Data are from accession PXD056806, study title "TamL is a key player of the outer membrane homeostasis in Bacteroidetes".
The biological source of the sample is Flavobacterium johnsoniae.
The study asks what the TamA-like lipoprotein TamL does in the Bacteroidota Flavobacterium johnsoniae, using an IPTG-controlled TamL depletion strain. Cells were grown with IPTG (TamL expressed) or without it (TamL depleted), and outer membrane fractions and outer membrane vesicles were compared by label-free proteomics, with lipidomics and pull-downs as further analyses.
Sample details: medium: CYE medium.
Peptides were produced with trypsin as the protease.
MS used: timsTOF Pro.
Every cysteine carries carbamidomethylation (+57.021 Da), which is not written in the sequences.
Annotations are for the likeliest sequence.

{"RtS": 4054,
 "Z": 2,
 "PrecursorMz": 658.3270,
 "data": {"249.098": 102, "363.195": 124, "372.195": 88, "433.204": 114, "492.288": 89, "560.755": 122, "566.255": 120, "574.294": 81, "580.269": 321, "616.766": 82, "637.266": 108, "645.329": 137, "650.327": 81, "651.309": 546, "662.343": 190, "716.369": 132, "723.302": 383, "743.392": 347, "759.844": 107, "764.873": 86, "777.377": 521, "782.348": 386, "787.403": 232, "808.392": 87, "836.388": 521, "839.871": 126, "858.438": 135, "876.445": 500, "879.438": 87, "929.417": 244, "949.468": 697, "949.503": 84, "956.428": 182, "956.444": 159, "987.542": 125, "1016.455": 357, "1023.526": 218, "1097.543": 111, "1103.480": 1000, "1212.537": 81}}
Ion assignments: y3 +EER (433.20), y4 +F (580.27), y5 +A (651.31), y6 +M (782.35), y7 +F (929.42), y8 +S (1016.46), y9 +S (1103.48)
Suggested sequence: LVSSFMAFEER
ID confidence: probable
Modifications: none
Chemical formula: C59H90N14O18S
Precursor neutral mass: 1314.639 Da
Residues whose order the peaks leave open: L1-V2, E9-R11
Likely also present: HQDNLDLLFVDGNTATAK [z=3] - y7 (662.34), b6 (723.30), y8 (777.38), b7 (836.39), y9 (876.45), b8 (949.47)